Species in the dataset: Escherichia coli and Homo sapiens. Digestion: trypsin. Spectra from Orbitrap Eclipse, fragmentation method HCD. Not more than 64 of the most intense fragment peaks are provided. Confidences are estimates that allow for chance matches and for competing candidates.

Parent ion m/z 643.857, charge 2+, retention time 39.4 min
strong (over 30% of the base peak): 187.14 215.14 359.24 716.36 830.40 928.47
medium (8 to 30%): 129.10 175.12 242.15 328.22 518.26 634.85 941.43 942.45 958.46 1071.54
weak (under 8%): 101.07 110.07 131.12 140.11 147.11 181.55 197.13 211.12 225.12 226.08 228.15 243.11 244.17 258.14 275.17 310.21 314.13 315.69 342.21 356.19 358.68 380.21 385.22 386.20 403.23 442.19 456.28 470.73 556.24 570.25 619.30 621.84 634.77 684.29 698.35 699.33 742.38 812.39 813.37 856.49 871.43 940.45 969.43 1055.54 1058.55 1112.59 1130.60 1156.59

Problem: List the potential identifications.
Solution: LTIAEERDK[+56.0262]R
Confidence: fairly confident, 90%
Next best: -

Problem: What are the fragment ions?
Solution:
a2	187.14
b2	215.14
y2	359.24
b8	928.47
y1	175.12
b3	328.22
prec-18^2	634.85
b3-18	310.21
y5^2	380.21
y6-17	871.43
y8-17	1055.54
b2-18	197.13
y2-17	342.21
y5-17	742.38
b9	1112.59
y9-17	1156.59

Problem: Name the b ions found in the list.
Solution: b2, b3, b8 and b9.

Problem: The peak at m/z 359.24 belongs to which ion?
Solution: The peak at m/z 359.24 is the ion y2, which here means the last 2 residues (KR), charge 1+.